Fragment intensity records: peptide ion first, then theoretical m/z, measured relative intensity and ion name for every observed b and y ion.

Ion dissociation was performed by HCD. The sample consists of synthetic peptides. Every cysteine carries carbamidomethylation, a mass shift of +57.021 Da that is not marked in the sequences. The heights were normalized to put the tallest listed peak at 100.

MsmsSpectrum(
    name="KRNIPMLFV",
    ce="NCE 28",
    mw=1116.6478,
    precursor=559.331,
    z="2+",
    mass=[118.086,265.155,370.715,378.239,399.246,427.257,500.792,512.330,606.332,609.383,740.424,853.508,989.560,1000.576],
    h=[6,71,16,3,2,72,81,25,12,3,34,100,2,14],
    assignment=["y1","y2","b6^2","y3","b3","b7^2","b8^2","b4","y5","b5","b6","b7","y8","b8"]
)

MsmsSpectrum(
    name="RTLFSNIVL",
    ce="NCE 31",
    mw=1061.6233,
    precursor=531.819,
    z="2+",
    mass=[132.102,231.170,371.240,416.737,518.309,605.341,719.383,805.482,832.468,931.536],
    h=[7,15,6,3,9,4,100,16,73,9],
    assignment=["y1","y2","b3","b7^2","b4","b5","b6","y7","b7","b8"]
)

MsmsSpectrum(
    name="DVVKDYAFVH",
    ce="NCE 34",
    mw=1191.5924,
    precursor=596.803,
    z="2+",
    mass=[156.077,215.103,255.145,314.171,402.214,440.222,442.266,473.251,489.756,539.290,557.293,636.314,720.356,751.341,791.393,879.436,938.462,978.504,1037.530],
    h=[100,35,19,4,7,13,2,5,9,4,7,7,3,17,5,14,3,5,2],
    assignment=["y1","b2","y2","b3","y3","y7^2","b4","y4","y8^2","y9^2","b5","y5","b6","y6","b7","y7","b8","y8","b9"]
)

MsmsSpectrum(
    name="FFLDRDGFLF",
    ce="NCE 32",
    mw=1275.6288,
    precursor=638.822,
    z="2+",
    mass=[166.086,279.170,295.144,679.356,754.388,794.383,851.405,869.415,982.499,998.473,1111.557,1129.568],
    h=[59,22,20,4,11,4,23,29,100,93,33,16],
    assignment=["y1","y2","b2","b5","y6","b6","b7","y7","y8","b8","b9","y9"]
)

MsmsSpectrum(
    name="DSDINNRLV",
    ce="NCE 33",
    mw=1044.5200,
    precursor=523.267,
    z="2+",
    mass=[118.086,203.066,231.170,318.093,387.271,431.177,501.314,615.357,728.441,815.364,843.468,928.448],
    h=[6,15,3,32,5,2,20,100,38,10,39,2],
    assignment=["y1","b2","y2","b3","y3","b4","y4","y5","y6","b7","y7","b8"]
)

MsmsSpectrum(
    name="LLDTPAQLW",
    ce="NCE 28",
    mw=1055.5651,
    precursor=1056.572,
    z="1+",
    mass=[205.097,227.175,318.181,342.202,443.250,446.240,517.277,540.303,611.340,614.330,715.377,739.398,852.483],
    h=[7,6,3,6,21,8,2,4,11,100,11,35,35],
    assignment=["y1","b2","y2","b3","b4","y3","y4","b5","b6","y5","y6","b7","b8"]
)

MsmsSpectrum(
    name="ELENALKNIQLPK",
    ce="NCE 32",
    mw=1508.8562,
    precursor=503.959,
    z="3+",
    mass=[147.113,243.134,244.166,299.700,357.250,420.769,477.311,485.308,512.829,569.851,598.392,634.372,670.341,690.914,712.435,840.530,953.614],
    h=[10,10,100,1,24,18,15,17,19,34,14,38,1,5,36,17,6],
    assignment=["y1","b2","y2","y5^2","y3","y7^2","y8^2","y4","y9^2","y10^2","y5","y11^2","b6","y12^2","y6","y7","y8"]
)